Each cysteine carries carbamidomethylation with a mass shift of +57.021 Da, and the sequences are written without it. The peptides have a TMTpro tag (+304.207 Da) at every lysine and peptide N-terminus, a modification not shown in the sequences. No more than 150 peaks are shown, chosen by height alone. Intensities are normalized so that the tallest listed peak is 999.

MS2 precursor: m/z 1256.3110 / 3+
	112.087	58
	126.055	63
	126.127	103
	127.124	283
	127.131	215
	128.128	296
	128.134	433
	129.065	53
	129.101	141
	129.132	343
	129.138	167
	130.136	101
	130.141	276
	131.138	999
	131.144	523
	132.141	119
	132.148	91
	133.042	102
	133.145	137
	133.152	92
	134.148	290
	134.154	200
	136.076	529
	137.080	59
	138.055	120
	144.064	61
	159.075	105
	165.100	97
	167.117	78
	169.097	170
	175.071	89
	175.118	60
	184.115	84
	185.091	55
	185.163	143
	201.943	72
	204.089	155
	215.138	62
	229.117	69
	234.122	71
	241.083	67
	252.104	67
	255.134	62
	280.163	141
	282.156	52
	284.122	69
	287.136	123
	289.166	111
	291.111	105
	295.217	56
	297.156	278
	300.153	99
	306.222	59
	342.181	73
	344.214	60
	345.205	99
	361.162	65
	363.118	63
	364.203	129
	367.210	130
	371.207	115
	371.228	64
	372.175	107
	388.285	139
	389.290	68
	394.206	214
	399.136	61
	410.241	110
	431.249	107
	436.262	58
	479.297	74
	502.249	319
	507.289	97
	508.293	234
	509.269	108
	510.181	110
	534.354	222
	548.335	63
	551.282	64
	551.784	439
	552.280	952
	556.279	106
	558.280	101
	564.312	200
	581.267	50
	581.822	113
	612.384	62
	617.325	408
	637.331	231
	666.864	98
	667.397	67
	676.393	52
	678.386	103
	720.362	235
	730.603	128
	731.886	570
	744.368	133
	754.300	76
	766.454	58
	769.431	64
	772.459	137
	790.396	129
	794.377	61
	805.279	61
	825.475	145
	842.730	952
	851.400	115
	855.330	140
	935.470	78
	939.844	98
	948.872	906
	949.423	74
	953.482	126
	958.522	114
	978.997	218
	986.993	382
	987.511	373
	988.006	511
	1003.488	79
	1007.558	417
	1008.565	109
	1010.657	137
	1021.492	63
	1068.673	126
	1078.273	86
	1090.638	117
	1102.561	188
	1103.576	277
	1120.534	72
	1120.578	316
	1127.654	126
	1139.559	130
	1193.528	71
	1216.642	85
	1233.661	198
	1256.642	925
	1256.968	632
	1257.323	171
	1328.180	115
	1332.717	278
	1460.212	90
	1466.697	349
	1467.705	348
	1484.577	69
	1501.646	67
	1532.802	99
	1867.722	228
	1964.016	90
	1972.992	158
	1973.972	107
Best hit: LEEEESVLVEAVYPPAQLPCSDGPSPGPGLAVR, 90%
Modifications: only the fixed ones
Molecular formula: C160[13C]7H265N39[15N]2O55S
Monoisotopic mass: 3765.9096 Da
Mass error: +0.4 ppm
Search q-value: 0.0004
Source protein: Carnosine synthase 1 (CARNS1, A5YM72)
Protein's organism: Homo sapiens
Ions assigned:
m/z 131.138: reporter
m/z 136.076: immonium Y
m/z 131.144: reporter
m/z 128.134: reporter
m/z 1007.558: y11
m/z 986.993: y20 2+
m/z 1466.697: y15
m/z 1467.705: y15 isotope
m/z 129.132: reporter
m/z 1120.578: b7
m/z 128.128: reporter
m/z 134.148: reporter
m/z 127.124: reporter
m/z 1332.717: b9
m/z 130.141: reporter
m/z 127.131: reporter
m/z 134.154: reporter
m/z 1233.661: b8
m/z 1102.561: b7-H2O
m/z 129.138: reporter
m/z 1972.992: y20
m/z 133.145: reporter
m/z 790.396: y16 2+
m/z 132.141: reporter
m/z 1008.565: y11 isotope
m/z 126.127: reporter
m/z 133.042: immonium C(cam)
m/z 130.136: reporter
m/z 1532.802: b11
m/z 133.152: reporter
m/z 132.148: reporter
m/z 1003.488: b6-H2O
m/z 1021.492: b6
m/z 612.384: y6
m/z 175.118: y1
m/z 137.080: immonium Y isotope
m/z 112.087: immonium R-NH3
m/z 766.454: y8
m/z 676.393: b3

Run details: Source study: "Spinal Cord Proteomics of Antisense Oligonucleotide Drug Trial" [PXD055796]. The material is from Homo sapiens. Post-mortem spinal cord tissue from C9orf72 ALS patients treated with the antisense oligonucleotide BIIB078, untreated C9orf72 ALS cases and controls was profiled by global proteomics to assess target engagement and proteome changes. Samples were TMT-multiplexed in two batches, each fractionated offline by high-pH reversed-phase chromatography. Recorded for this sample: run type: fraction series; material: spinal cord tissue; extract: high-pH reversed-phase peptide fraction; fraction: 58. Enzyme used for proteolysis: trypsin. Instrument: Orbitrap Astral (fragmentation by HCD).